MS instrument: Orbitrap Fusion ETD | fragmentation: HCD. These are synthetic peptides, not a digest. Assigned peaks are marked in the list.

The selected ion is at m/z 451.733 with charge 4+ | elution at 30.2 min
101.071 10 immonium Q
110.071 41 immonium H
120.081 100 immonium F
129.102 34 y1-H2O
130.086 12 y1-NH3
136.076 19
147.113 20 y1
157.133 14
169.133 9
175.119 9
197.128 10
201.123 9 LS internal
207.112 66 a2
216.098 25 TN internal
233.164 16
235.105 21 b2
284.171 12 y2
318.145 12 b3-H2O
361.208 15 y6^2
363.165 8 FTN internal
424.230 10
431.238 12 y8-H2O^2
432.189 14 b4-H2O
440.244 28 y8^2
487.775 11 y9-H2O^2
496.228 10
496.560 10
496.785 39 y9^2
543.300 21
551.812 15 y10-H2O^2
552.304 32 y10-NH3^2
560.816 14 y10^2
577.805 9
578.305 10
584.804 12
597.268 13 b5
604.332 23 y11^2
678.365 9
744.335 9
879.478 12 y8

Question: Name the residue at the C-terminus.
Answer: Lysine, K.

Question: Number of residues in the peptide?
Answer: Length: 16 residues.

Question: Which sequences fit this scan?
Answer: SFTNFSQLSAHAKTHK
Confidence: very strong

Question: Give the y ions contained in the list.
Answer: y1, y2, y6, y8, y9, y10 and y11.

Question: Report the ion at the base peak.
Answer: m/z 120.081 is identified as immonium F, representing the immonium ion of phenylalanine.